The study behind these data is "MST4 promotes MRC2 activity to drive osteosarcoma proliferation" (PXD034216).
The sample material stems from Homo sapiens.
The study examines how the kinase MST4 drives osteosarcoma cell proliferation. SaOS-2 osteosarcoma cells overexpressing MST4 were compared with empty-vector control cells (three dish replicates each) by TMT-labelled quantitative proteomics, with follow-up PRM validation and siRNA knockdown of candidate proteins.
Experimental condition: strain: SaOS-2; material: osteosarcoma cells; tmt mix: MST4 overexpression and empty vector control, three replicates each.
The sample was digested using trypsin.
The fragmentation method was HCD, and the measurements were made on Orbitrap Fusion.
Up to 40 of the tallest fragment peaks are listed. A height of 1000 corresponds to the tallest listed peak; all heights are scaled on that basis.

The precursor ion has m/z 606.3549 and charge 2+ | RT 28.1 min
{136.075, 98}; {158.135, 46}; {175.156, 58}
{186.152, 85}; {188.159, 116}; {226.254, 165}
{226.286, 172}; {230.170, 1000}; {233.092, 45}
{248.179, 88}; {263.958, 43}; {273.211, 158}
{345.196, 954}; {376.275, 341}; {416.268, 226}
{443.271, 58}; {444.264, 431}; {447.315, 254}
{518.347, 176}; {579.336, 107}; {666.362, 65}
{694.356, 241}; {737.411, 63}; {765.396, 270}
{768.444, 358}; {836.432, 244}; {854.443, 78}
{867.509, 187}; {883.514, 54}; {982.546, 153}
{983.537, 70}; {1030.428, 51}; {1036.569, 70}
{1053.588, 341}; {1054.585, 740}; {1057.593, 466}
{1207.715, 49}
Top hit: [+229.1629]-DVYSAAK[+229.1629], 0.99
Elemental formula: C49[13C]8H92N10[15N]2O16
Calculated monoisotopic mass: 1210.6963 Da
Backbone bonds with an ion: 5 of 6
Neutral mass: 1210.695 Da
Order not fixed by the main ion series: Y3-S4
Explained peaks:
{136.075, 98} [Imm-Y]; {158.135, 46} [n/a]; {175.156, 58} [n/a]
{186.152, 85} [n/a]; {188.159, 116} [n/a]; {226.254, 165} [n/a]
{226.286, 172} [n/a]; {230.170, 1000} [cleaved tag]; {233.092, 45} [n/a]
{248.179, 88} [n/a]; {263.958, 43} [n/a]; {273.211, 158} [n/a]
{345.196, 954} [b1]; {376.275, 341} [y1]; {416.268, 226} [a2]
{443.271, 58} [n/a]; {444.264, 431} [b2]; {447.315, 254} [y2]
{518.347, 176} [y3]; {579.336, 107} [a3]; {666.362, 65} [a4]
{694.356, 241} [b4]; {737.411, 63} [n/a]; {765.396, 270} [b5]
{768.444, 358} [y5]; {836.432, 244} [b6]; {854.443, 78} [n/a]
{867.509, 187} [y6]; {883.514, 54} [n/a]; {982.546, 153} [n/a]
{983.537, 70} [n/a]; {1030.428, 51} [n/a]; {1036.569, 70} [n/a]
{1053.588, 341} [n/a]; {1054.585, 740} [n/a]; {1057.593, 466} [n/a]
{1207.715, 49} [n/a]